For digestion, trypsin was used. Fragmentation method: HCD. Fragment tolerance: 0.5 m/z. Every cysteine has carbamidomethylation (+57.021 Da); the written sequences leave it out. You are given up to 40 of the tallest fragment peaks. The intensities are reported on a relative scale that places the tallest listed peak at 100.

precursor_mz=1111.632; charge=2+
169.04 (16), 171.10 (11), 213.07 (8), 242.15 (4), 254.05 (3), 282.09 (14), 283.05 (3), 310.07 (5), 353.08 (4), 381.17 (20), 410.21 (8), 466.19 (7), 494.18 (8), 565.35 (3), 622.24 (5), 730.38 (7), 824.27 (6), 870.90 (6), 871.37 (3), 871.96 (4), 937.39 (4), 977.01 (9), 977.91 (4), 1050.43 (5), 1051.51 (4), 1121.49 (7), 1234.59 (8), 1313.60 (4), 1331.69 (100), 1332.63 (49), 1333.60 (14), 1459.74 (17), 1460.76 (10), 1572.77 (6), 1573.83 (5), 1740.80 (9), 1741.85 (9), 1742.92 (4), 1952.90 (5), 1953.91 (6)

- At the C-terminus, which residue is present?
  That is arginine (R).

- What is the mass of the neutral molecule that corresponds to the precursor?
  2221.249 Da, which is the difference m/z − 1.00728 multiplied by 2.

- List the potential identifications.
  {"AVVPDPALKPLALLYEQAASR": "secure"}

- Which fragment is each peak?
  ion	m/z
y7	824.27
y8	937.39
y9	1050.43
y10	1121.49
y11	1234.59
y12	1331.69
y13	1459.74
y13++	730.38
y14	1572.77
y16	1740.80
y16++	870.90
y18	1952.90
y18++	977.01
b2	171.10
y12-H2O	1313.60
a3	242.15
a7	622.24
y12 isotope	1332.63
y13 isotope	1460.76
y14 isotope	1573.83
y16 isotope	1741.85
y18 isotope	1953.91

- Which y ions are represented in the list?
  y7, y8, y9, y10, y11, y12, y13, y14, y16 and y18.

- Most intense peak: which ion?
  m/z 1331.69 is identified as y12, representing the last 12 residues (PLALLYEQAASR), charge 1+.

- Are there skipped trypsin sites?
  No site was missed.